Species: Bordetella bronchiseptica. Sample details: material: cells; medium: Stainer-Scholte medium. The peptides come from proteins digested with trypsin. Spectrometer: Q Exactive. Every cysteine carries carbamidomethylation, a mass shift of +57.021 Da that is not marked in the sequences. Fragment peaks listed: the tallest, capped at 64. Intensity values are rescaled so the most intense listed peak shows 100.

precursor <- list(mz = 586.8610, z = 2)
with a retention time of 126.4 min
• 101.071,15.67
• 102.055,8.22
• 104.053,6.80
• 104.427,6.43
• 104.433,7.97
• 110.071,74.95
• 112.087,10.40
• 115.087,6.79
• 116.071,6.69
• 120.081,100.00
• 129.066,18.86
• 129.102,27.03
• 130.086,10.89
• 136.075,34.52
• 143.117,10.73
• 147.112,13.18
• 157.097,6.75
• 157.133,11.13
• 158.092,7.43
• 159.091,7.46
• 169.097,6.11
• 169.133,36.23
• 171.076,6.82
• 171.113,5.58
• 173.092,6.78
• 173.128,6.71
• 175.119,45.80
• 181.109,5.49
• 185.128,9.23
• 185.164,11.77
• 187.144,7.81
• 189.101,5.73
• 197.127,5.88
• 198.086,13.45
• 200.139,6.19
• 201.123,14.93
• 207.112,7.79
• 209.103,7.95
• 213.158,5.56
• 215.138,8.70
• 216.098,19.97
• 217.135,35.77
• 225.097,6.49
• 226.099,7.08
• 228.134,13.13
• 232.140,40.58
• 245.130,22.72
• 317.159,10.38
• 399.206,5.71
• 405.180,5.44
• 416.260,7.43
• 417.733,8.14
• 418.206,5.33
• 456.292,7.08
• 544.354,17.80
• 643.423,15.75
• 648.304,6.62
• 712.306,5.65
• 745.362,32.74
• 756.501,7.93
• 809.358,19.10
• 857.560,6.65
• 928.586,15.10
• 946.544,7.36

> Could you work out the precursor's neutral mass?
It comes to 1171.707 Da, via (m/z − 1.00728) × 2.

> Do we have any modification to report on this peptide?
No reportable modification.

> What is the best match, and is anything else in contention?
LMATLVGALRK
Reliability: 99%

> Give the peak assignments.
* 104.053 = M immonium
* 112.087 = R-NH3 immonium
* 129.102 = y1-H2O
* 130.086 = y1-NH3
* 147.112 = y1
* 217.135 = a2
* 245.130 = b2
* 399.206 = b4-H2O
* 456.292 = y9-NH3^2
* 544.354 = y5
* 643.423 = y6
* 756.501 = y7
* 857.560 = y8
* 928.586 = y9